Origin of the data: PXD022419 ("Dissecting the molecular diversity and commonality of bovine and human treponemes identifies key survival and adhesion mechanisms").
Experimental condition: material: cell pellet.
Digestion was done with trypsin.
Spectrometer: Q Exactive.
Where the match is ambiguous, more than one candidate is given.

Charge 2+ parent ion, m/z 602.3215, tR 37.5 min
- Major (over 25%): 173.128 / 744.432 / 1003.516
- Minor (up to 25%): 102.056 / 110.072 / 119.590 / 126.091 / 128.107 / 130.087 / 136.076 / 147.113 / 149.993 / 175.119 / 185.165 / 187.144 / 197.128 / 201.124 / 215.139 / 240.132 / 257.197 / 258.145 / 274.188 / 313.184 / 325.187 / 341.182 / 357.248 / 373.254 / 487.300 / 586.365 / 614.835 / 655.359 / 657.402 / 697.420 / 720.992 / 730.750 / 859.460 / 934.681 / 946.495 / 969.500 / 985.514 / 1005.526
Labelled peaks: a2 173.128, y1 175.119, b2 201.124, b3-H2O 240.132, b3 258.145, y2 274.188, y3 373.254, y4 487.300, y5 586.365, y6 657.402, y7 744.432, y8 859.460, y9 946.495, y10-H2O 985.514, y10 1003.516
Match: SLGSN[+0.9840]SAVNVVR (confidence 0.99)
Mods: deamidation on N5 | Calculated mass: 1202.6255 Da | Matched intensity: 71% | Bonds covered: 10 of 11 | Measured neutral mass: 1202.628 Da | Residues the ladder does not order: S1-L2